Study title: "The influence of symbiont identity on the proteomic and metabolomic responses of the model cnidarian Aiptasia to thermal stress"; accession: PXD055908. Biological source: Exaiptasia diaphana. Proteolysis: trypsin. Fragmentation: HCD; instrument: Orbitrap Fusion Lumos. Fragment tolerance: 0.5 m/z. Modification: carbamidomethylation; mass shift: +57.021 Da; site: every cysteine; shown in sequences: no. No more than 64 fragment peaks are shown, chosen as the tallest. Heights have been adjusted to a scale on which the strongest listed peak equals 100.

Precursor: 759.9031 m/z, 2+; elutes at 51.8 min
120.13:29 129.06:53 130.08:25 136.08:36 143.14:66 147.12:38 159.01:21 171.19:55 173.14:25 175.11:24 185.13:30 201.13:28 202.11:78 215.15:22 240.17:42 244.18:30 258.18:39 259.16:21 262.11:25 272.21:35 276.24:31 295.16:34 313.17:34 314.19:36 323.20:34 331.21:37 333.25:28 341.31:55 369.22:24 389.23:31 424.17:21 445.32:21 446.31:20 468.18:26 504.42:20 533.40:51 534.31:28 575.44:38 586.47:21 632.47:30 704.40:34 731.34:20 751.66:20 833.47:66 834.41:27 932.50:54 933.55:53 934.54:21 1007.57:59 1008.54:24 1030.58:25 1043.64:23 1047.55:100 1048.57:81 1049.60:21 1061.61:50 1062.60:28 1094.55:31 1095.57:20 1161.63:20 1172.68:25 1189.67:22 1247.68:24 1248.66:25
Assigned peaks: 1047.55 -> y10; 1048.57 -> y10 isotope; 143.14 -> a2; 171.19 -> b2; 341.31 -> b4-18; 129.06 -> y1-18; 933.55 -> y9; 533.40 -> y5; 147.12 -> y1; 331.21 -> a4; 272.21 -> b3; 244.18 -> a3; 632.47 -> y6; 333.25 -> y3; 262.11 -> y2; 1030.58 -> y10-17; 1247.68 -> y12; 934.54 -> y9 isotope; 586.47 -> b6; 446.31 -> y4; 731.34 -> y7 or y14^2
Likeliest peptide: GLTSINSDVVSLADK (prob. 99%)
Mods: none
Error: -1.4 ppm
Explained intensity: 39%
Source protein: Acetyltransferase component of pyruvate dehydrogenase complex (A0A913WX16)
Protein positions: 379-393
Measured neutral mass: 1517.792 Da
Order not shown by the fragments: G1-L2, S4-I5, S7-V9